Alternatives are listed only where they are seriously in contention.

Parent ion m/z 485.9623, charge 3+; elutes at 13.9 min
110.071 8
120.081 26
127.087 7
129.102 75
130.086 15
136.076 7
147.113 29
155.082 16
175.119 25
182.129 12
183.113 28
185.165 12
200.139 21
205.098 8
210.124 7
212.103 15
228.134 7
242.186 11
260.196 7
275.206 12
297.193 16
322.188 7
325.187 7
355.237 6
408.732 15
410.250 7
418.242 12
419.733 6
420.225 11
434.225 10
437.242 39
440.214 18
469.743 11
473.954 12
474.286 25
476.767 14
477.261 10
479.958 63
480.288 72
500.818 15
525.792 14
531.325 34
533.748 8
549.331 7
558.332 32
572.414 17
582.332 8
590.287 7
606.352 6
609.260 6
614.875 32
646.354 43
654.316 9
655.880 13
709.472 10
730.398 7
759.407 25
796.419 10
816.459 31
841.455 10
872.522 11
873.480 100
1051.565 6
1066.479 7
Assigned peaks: 147.113: y1; 275.206: y2; 572.414: y5; 709.472: y6; 355.237: y6++; 500.818: y8++; 558.332: y9++; 614.875: y10++; 410.250: y10+++; 228.134: b2; 129.102: y1-H2O; 130.086: y1-NH3; 549.331: y9-H2O++; 210.124: b2-H2O; 434.225: b7-NH3++; 469.743: b8-NH3++; 1051.565: b9-NH3; 525.792: b9-H2O++; 582.332: b10-H2O++; 200.139: a2; 479.958: p-H2O+++; 480.288: p-NH3+++; 322.188: internal HAI; 110.071: immonium H; 136.076: immonium Y
Shortlist: {"QVIDKYHAIIKK": "99%"}
PTMs: none | Elemental formula: C68H114N18O17 | Calculated monoisotopic mass: 1454.8609 Da | Explained intensity: 42% | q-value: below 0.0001 | Protein's organism: Cellulophaga lytica

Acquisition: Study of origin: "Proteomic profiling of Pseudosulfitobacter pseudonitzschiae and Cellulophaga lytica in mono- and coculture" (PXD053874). Organisms in this study: Cellulophaga lytica and Pseudosulfitobacter pseudonitzschiae. Digestion of the proteins employed trypsin. The mass spectrometer used was Orbitrap Exploris 480, with HCD as the fragmentation method.